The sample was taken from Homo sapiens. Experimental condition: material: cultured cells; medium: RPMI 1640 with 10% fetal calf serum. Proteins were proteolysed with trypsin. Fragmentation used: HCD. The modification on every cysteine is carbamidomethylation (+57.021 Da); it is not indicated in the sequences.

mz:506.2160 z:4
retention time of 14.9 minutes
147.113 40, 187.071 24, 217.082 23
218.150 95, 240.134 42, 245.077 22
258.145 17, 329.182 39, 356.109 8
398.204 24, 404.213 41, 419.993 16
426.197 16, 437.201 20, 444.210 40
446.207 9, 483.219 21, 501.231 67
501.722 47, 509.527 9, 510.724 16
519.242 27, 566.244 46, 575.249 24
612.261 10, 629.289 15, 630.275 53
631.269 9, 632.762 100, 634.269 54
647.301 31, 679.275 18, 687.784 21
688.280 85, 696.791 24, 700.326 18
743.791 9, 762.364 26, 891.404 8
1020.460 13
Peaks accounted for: 147.113 is y1, 218.150 is y2, 404.213 is y4, 519.242 is y5, 634.269 is y6, 762.364 is y7, 891.404 is y8, 446.207 is y8(2+), 510.724 is y9(2+), 575.249 is y10(2+), 632.762 is y11(2+), 696.791 is y12(2+), 258.145 is b2, 329.182 is b3, 444.210 is b4, 501.231 is b5, 630.275 is b6, 437.201 is y8-H2O(2+), 566.244 is y10-H2O(2+), 687.784 is y12-H2O(2+), 688.280 is y12-NH3(2+), 240.134 is b2-H2O, 426.197 is b4-H2O, 483.219 is b5-H2O, 612.261 is b6-H2O, 743.791 is b13-NH3(2+), 187.071 is internal-AD, 217.082 is internal-DE-CO, 245.077 is internal-DE
Interpretation: KEADGEQDEEEKDDGEAK
Confidence: 99%
Modified residues: none
Elemental formula: C79H124N22O40
Mass error: +0.2 ppm
Matched intensity: 83%
Cleavages seen: 15 of 17
Protein: Cell division cycle and apoptosis regulator protein 1 (CCAR1, Q8IX12)
Taxon: Homo sapiens
Order not shown by the fragments: K1-E2, G15-E16